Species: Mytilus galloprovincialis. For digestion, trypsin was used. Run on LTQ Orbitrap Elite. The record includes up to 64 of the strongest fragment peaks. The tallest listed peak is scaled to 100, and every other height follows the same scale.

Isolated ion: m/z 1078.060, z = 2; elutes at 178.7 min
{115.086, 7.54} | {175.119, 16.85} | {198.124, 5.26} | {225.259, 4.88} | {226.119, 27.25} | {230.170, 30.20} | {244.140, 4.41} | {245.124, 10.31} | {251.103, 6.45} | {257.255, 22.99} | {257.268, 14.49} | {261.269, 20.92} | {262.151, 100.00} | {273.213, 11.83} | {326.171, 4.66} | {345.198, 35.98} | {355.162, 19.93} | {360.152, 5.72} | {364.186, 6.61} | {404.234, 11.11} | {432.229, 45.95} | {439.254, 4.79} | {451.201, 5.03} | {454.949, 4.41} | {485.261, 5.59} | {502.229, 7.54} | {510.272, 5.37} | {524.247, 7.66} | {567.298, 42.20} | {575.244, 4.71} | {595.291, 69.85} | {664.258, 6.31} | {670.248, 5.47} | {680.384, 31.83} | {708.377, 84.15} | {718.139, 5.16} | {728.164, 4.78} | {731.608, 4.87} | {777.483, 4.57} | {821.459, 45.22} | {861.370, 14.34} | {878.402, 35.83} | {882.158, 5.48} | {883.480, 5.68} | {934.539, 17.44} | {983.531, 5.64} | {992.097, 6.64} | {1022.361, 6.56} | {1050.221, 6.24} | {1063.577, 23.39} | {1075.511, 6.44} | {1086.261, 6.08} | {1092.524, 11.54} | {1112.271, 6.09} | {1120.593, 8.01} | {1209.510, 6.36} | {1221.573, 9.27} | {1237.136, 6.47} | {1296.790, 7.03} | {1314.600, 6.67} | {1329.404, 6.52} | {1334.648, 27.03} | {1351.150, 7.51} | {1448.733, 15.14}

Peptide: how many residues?
Residue count: 16.

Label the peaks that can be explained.
175.119: y1 +R, 262.151: y2 +S, 524.247: y4 +FD, 878.402: y7 +PQE, 1092.524: y9 +TL, 1221.573: y10 +E, 1334.648: y11 +L, 345.198: b1 +[TMT6plex]-D, 432.229: b2 +S, 595.291: b3 +Y, 708.377: b4 +L, 821.459: b5 +I, 934.539: b6 +L, 1063.577: b7 +E, 244.140: y2-18, 245.124: y2-17, 360.152: y3-17, 861.370: y7-17, 1075.511: y9-17, 404.234: a2, 567.298: a3, 680.384: a4, 198.124: int(PQ-28), 226.119: int(PQ), 251.103: int(SY), 355.162: int(PQE), 364.186: int(SYL), 502.229: int(PQEF), 230.170: whole tag

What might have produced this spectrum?
[TMT6plex]-DSYLILETLPQEFDSR (prob. 0.99)

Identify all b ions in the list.
b1, b2, b3, b4, b5, b6 and b7.

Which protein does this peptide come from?
26S proteasome regulatory subunit T5 (MGAL_10B045249, A0A8B6BI87), residues 145 to 160.